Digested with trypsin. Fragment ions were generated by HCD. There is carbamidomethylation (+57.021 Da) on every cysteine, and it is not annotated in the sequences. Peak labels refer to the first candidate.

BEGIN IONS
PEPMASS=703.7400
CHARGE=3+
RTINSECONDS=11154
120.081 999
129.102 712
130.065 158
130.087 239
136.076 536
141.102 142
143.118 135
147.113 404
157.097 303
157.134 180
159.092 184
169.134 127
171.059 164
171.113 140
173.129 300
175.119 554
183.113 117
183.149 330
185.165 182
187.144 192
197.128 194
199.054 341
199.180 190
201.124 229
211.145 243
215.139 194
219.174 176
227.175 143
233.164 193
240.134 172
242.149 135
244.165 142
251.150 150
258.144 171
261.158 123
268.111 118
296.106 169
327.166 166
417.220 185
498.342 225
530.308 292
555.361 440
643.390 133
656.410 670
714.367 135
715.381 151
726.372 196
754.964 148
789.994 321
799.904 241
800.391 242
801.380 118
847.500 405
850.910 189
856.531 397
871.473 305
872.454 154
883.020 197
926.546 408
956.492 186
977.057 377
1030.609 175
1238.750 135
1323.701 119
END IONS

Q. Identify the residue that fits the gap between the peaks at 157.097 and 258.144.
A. It works out to 101.047, which fits threonine (T) (residue mass 101.048).

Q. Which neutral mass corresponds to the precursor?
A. Take the m/z, subtract 1.00728, multiply what remains by 3, and you get 2108.198 Da.

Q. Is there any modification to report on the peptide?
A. Yes, the peptide carries carbamylation on the N-terminus.

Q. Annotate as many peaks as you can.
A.
ion	m/z
y1	175.119
y4	498.342
y5	555.361
y6	656.410
y8	856.531
y12	1238.750
y15^2+	789.994
y16^2+	847.500
y17^2+	883.020
y18^2+	926.546
y19^2+	977.057
b1	157.097
b2	258.144
b8	871.473
b2-H2O	240.134
b3-H2O	327.166
b13-NH3	1323.701
a1	129.102

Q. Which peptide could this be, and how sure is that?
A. [Carbamyl]-LTSADALRPSVVSITGPLIR 99%

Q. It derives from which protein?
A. Stalled ribosome sensor GCN1 (GCN1, Q92616), residues 2293 to 2312.

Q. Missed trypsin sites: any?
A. No missed cleavages.

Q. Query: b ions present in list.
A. b1, b2 and b8.